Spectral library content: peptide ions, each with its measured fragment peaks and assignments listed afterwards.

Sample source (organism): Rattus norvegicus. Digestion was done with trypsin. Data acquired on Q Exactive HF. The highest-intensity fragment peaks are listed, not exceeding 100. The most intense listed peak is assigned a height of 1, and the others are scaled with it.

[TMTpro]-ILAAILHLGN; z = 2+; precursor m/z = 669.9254
[110.071,1.00] (H immonium);
[786.541,0.79] (b5);
[899.625,0.72] (b6);
[673.457,0.64] (b4);
[348.257,0.31];
[120.081,0.22];
[602.420,0.20] (b3);
[251.150,0.18] (internal LH);
[1036.684,0.17] (b7);
[451.320,0.17];
[418.299,0.15] (b1);
[136.076,0.15];
[440.225,0.11] (y4);
[1016.547,0.10];
[531.383,0.10] (b2);
[223.155,0.10] (internal LH-CO);
[305.215,0.09] (intact tag);
[1338.846,0.08] (p);
[822.410,0.07];
[522.357,0.06];
[393.774,0.06];
[366.267,0.06];
[1243.676,0.05];
[230.170,0.05];
[758.546,0.05] (a5);
[337.232,0.05];
[404.283,0.05];
[323.225,0.04];
[1181.717,0.04];
[1320.820,0.04];
[364.234,0.04] (internal ILH);
[598.388,0.04];
[390.304,0.04] (a1);
[1206.790,0.04] (b9);
[504.848,0.04];
[781.442,0.04];
[589.342,0.04];
[1177.706,0.03];
[233.181,0.03];
[248.194,0.03];
[702.426,0.03];
[434.257,0.03];
[446.234,0.03];
[760.460,0.03];
[843.448,0.03];
[871.630,0.03] (a6);
[533.325,0.03];
[175.119,0.03];
[159.092,0.03];
[442.273,0.03];
[575.388,0.03] (b8 2+);
[251.204,0.03];
[763.431,0.03];
[553.310,0.03] (y5);
[756.397,0.03];
[959.527,0.03];
[1129.633,0.03];
[879.559,0.03];
[876.546,0.03];
[423.199,0.02] (y4-NH3);
[171.113,0.02] (internal LG);
[693.425,0.02];
[226.119,0.02];
[713.418,0.02];
[806.426,0.02];
[894.527,0.02];
[388.289,0.02];
[201.123,0.02];
[328.114,0.02];
[308.172,0.02] (internal HLG);
[748.461,0.02];
[450.316,0.02];
[225.113,0.02];
[622.389,0.02];
[171.076,0.02];
[772.451,0.02];
[694.409,0.02];
[831.472,0.02];
[785.544,0.02];
[567.347,0.02];
[634.375,0.02];
[303.166,0.02] (y3);
[290.161,0.02];
[325.185,0.02] (y6-NH3 2+);
[672.453,0.02];
[564.404,0.02];
[234.123,0.02];
[190.082,0.02] (y2);
[882.450,0.02];
[620.357,0.02];
[769.374,0.02];
[1342.745,0.02];
[548.373,0.02];
[547.341,0.02];
[156.077,0.02];
[1101.638,0.02];
[166.061,0.02];
[183.149,0.01];
[648.362,0.01];
[232.177,0.01]
How sure: near certain, 98%

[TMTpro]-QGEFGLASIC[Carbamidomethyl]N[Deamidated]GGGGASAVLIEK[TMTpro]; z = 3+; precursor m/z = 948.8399
[806.530,1.00] (y4);
[580.362,0.97] (y2);
[1007.548,0.92] (b7);
[823.426,0.91] (b5);
[693.446,0.84] (y3);
[936.510,0.81] (b6);
[1094.580,0.60] (b8);
[1076.569,0.56] (b8-H2O);
[451.320,0.54] (y1);
[1189.653,0.48] (b9-H2O);
[1207.664,0.38] (b9);
[905.599,0.37] (y5);
[766.406,0.35] (b4);
[619.337,0.35] (b3);
[1367.695,0.22] (b10);
[1063.668,0.20] (y7);
[433.273,0.17] (b1);
[976.636,0.17] (y6);
[908.516,0.14] (a6);
[644.210,0.12];
[562.352,0.10] (y2-H2O);
[1637.849,0.09] (y14);
[575.188,0.07];
[715.246,0.07];
[484.178,0.07];
[120.081,0.07] (F immonium);
[1179.669,0.06] (a9);
[305.214,0.06] (intact tag);
[1477.819,0.06] (y13);
[1539.743,0.05] (b12);
[832.325,0.05];
[504.151,0.05];
[1066.586,0.05] (a8);
[738.411,0.05] (a4);
[230.170,0.05];
[1482.721,0.05] (b11);
[1683.815,0.05];
[662.220,0.05];
[333.086,0.05] (internal C[Carbamidomethyl]N[Deamidated]G);
[1161.659,0.05];
[757.294,0.05];
[1305.771,0.05] (y11);
[1134.705,0.05] (y8);
[1362.792,0.04] (y12);
[258.144,0.04] (internal SAV);
[388.288,0.04];
[415.157,0.04];
[555.215,0.04];
[490.294,0.04] (b2);
[733.257,0.04];
[254.150,0.04];
[1832.850,0.04];
[390.108,0.04] (internal C[Carbamidomethyl]N[Deamidated]GG);
[1248.749,0.04] (y10);
[775.303,0.04];
[1339.700,0.04] (a10);
[1596.762,0.04] (b13);
[591.342,0.04] (a3);
[1191.729,0.04] (y9);
[447.129,0.04];
[233.180,0.04];
[547.192,0.04];
[1276.686,0.03];
[1896.983,0.03];
[814.314,0.03];
[979.554,0.03] (a7);
[1710.806,0.03] (b15);
[989.534,0.03] (b7-H2O);
[397.146,0.03];
[805.416,0.03] (b5-H2O);
[159.076,0.03] (internal AS);
[579.360,0.03];
[557.177,0.03];
[945.409,0.03];
[199.180,0.03];
[704.263,0.03];
[805.528,0.03];
[1653.786,0.03] (b14);
[1692.797,0.03] (b15-H2O);
[918.497,0.03] (b6-H2O);
[788.520,0.03] (y4-H2O);
[692.445,0.03];
[672.296,0.03];
[686.254,0.03];
[486.140,0.03];
[387.162,0.03];
[915.361,0.03];
[844.325,0.03];
[371.229,0.03] (internal SAVL);
[502.189,0.03];
[1903.895,0.03];
[1244.590,0.03];
[573.226,0.03];
[1850.866,0.03] (b17-H2O);
[143.118,0.03] (internal GL-CO);
[1763.834,0.03] (b16-H2O);
[1619.836,0.02] (y14-H2O);
[344.120,0.02];
[171.113,0.02] (internal GL);
[369.151,0.02]
How sure: near certain, 99%

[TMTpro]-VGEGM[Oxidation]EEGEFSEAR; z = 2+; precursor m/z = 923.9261
[1782.844,1.00];
[1626.724,0.39];
[1621.707,0.35];
[1696.807,0.16];
[1379.570,0.13] (y13-CH4SO);
[404.283,0.09] (b1);
[795.362,0.07] (y7);
[1193.506,0.07] (y11-CH4SO);
[246.156,0.06] (y2);
[1688.716,0.05];
[1691.723,0.05];
[1685.706,0.05];
[376.288,0.05] (a1);
[609.299,0.05] (y5);
[175.119,0.04] (y1);
[1650.704,0.04];
[1764.833,0.04];
[1604.688,0.04];
[590.347,0.03] (b3);
[1830.817,0.03];
[1553.683,0.03];
[305.214,0.03] (intact tag);
[1609.704,0.03];
[1828.832,0.03];
[1174.554,0.03] (b9-CH4SO);
[230.170,0.03];
[1443.565,0.03] (y13);
[1053.447,0.02] (y9);
[988.490,0.02] (b7-CH4SO);
[1537.692,0.02] (b12-CH4SO);
[1624.788,0.02];
[1673.698,0.02];
[1478.640,0.02];
[1550.674,0.02];
[1535.668,0.02];
[1668.691,0.02];
[859.447,0.02] (b6-CH4SO);
[461.304,0.02] (b2);
[1655.720,0.02];
[647.368,0.02] (b4);
[1257.505,0.01] (y11);
[1238.553,0.01] (b9);
[1322.545,0.01] (y12-CH4SO);
[1846.056,0.01];
[562.351,0.01] (a3);
[462.230,0.01] (y4);
[445.204,0.01] (y4-NH3);
[120.081,0.01] (F immonium);
[1608.718,0.01];
[233.180,0.01];
[138.055,0.01];
[1052.489,0.01] (b7);
[229.129,0.01] (y2-NH3);
[1607.693,0.01];
[730.406,0.01] (b5-CH4SO);
[1724.841,0.01]
How sure: near certain, 99%